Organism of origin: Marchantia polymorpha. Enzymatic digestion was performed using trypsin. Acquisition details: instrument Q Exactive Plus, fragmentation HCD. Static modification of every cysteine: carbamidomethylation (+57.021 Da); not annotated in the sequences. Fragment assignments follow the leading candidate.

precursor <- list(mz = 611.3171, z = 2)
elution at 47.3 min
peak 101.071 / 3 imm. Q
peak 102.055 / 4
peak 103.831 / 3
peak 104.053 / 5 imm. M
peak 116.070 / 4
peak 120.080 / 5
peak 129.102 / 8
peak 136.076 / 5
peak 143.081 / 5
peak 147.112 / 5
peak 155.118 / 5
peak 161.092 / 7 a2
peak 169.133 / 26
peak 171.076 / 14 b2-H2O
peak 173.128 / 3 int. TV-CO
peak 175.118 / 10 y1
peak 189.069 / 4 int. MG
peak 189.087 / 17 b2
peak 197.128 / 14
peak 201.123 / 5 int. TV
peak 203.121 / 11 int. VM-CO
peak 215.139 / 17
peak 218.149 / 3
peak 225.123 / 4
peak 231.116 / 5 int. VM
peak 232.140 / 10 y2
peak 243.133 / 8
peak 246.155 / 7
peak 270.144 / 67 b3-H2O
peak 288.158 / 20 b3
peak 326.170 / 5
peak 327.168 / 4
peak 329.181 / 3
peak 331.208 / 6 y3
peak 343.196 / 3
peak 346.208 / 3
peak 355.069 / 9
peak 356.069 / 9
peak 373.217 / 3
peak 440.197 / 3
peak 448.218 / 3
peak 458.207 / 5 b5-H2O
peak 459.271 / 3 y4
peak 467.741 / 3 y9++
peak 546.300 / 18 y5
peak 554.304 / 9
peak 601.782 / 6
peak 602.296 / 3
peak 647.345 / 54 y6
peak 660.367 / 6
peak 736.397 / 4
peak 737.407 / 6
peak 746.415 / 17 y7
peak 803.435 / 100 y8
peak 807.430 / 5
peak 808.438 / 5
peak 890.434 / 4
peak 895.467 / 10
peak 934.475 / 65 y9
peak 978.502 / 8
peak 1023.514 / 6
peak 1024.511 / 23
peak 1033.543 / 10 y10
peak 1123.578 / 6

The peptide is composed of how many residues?
It has 12 residues.

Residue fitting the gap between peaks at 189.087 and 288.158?
Difference 99.071, in line with valine (V) (residue mass 99.068).

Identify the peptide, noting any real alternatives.
1. STVMGVTSQVGR (99%)

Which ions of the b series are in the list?
b2 and b3.

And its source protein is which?
FAS1 domain-containing protein (AXG93_4587s1020, A0A176WN94), residues 88 to 99 (shared; other genes: 1).

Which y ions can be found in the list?
y1, y2, y3, y4, y5, y6, y7, y8, y9 and y10.

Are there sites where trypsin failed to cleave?
It has none.